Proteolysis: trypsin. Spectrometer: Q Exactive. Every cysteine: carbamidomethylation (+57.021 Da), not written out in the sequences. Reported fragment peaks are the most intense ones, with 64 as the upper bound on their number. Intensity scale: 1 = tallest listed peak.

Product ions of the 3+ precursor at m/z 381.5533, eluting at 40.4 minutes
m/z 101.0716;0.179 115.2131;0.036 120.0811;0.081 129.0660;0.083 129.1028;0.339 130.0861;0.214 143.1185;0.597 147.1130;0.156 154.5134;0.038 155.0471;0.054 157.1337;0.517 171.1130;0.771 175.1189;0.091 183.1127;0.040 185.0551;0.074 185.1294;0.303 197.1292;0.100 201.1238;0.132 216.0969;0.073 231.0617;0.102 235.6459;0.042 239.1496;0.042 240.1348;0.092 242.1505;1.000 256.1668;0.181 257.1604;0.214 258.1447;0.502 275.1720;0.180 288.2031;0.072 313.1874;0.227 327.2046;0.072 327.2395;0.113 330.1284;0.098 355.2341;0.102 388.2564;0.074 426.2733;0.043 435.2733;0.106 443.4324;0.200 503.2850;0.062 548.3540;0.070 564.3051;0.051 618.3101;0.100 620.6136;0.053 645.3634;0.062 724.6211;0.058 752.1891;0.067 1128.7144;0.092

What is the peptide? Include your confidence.
AVAIAVDDIQK
Probability correct: 99%

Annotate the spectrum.
101.07	Imm-Q
129.10	y1-H2O
130.09	y1-NH3
143.12	a2
147.11	y1
157.13	internal-AI-CO
171.11	b2
185.13	internal-AI
231.06	internal-DD
242.15	b3
256.17	internal-AIA
257.16	y2-H2O
258.14	y2-NH3
275.17	y2
327.24	a4
330.13	internal-VDD
355.23	b4
388.26	y3
426.27	b5
503.29	y4
618.31	y5

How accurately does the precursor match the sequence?
The theoretical m/z is 381.5520, which gives an error of +3.3 ppm.

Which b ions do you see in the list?
b2, b3, b4 and b5.

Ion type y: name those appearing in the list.
y1, y2, y3, y4 and y5.

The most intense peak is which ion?
The m/z 242.1505 peak is b3, meaning the first 3 residues (AVA), charge 1+.